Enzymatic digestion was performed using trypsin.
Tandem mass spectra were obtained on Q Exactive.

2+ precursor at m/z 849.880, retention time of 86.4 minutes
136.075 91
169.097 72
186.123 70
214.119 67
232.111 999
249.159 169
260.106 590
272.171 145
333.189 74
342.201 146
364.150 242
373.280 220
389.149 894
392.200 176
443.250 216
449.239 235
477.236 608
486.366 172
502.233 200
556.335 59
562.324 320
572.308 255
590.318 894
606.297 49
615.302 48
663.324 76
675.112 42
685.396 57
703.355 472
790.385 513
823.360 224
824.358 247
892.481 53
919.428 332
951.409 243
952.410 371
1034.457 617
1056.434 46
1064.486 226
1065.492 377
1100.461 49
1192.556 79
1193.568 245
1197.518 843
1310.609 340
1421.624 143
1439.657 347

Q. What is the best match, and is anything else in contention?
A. C[Carbamidomethyl]VELYDESPC[Carbamidomethyl]LGTR, almost certain, 99%

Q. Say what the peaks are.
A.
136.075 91 imm Y
169.097 72 unknown
186.123 70 unknown
214.119 67 unknown
232.111 999 a2
249.159 169 unknown
260.106 590 b2
272.171 145 unknown
333.189 74 y3
342.201 146 internal-VEL
364.150 242 unknown
373.280 220 unknown
389.149 894 b3
392.200 176 unknown
443.250 216 unknown
449.239 235 unknown
477.236 608 unknown
486.366 172 unknown
502.233 200 b4
556.335 59 unknown
562.324 320 unknown
572.308 255 unknown
590.318 894 unknown
606.297 49 y5
615.302 48 unknown
663.324 76 unknown
675.112 42 unknown
685.396 57 unknown
703.355 472 y6
790.385 513 y7
823.360 224 unknown
824.358 247 unknown
892.481 53 unknown
919.428 332 y8
951.409 243 unknown
952.410 371 unknown
1034.457 617 y9
1056.434 46 unknown
1064.486 226 unknown
1065.492 377 unknown
1100.461 49 unknown
1192.556 79 unknown
1193.568 245 unknown
1197.518 843 y10
1310.609 340 y11
1421.624 143 y12-18
1439.657 347 y12